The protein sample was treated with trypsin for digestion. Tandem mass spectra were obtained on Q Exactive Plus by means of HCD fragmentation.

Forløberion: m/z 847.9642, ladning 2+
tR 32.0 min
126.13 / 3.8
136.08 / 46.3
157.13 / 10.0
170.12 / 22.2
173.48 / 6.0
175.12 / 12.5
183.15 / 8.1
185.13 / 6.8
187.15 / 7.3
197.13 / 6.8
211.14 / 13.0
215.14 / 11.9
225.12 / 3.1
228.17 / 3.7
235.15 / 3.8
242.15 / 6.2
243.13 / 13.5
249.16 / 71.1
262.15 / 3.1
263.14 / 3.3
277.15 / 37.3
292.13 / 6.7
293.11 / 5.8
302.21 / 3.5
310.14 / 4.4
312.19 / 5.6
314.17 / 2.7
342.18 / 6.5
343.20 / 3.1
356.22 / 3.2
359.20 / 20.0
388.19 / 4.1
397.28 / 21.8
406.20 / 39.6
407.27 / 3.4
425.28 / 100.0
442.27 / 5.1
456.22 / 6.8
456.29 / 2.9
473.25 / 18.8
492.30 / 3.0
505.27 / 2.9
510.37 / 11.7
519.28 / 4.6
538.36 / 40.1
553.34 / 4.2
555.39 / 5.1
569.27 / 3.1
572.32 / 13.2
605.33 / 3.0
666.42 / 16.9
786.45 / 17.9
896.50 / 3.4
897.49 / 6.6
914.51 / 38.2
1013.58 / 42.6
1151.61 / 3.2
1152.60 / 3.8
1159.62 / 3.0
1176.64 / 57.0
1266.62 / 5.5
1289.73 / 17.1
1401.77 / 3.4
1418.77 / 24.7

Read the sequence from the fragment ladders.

In neutral form, the 2+ precursor at m/z 847.9642 has a mass of 1693.914 Da.

y ladder from the C-terminus, baseline water + proton = 19.018:
y1 175.12: +156.10 = R
y2 262.15: +87.03 = S
y3 359.20: +97.05 = P
y4 473.25: +114.05 = N
y5 572.32: +99.07 = V
y(n) 786.45: +214.13 = maybe L/I + T; order not shown
y(n) 914.51: +128.06 = Q
y(n) 1013.58: +99.07 = V
y(n) 1176.64: +163.06 = Y
y(n) 1289.73: +113.09 = L/I
y(n) 1418.77: +129.04 = E
Subtract the last y ion from the whole peptide (MH+): 276.15 = maybe L/I + Y; order not shown

Reading from the N-terminal end, the b series starts at a proton (1.007):
b2 277.15: +276.14 = maybe L/I + Y; order not shown
b3 406.20: +129.05 = E
b4 519.28: +113.08 = L/I

So far the sequence reads <276.14>ELYVQ<214.13>VNPSR, with masses in place of the unread parts. Leu and Ile weigh the same, so both are written L.

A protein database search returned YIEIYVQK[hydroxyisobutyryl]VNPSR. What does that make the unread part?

- YI: calculated 276.147, observed 276.14
- K[hydroxyisobutyryl]: calculated 214.132, observed 214.13
The peptide's calculated mass is 1693.904 Da.

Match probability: 0.90
Fragment matches: 175.12: y1, 262.15: y2, 359.20: y3, 473.25: y4, 572.32: y5, 786.45: y6, 914.51: y7, 1013.58: y8, 1176.64: y9, 1289.73: y10, 1418.77: y11, 277.15: b2, 406.20: b3, 519.28: b4, 342.18: y3-NH3, 456.22: y4-NH3, 896.50: y7-H2O, 897.49: y7-NH3, 1159.62: y9-NH3, 388.19: b3-H2O, 249.16: a2, 215.14: IE-CO internal, 225.12: IE-H2O internal, 235.15: YV-CO internal, 243.13: IE internal, 263.14: YV internal, 343.20: QK[hydroxyisobutyryl] internal, 356.22: IEI internal, 442.27: VQK[hydroxyisobutyryl] internal, 505.27: EIYV internal, 605.33: YVQK[hydroxyisobutyryl] internal, 136.08: immonium Y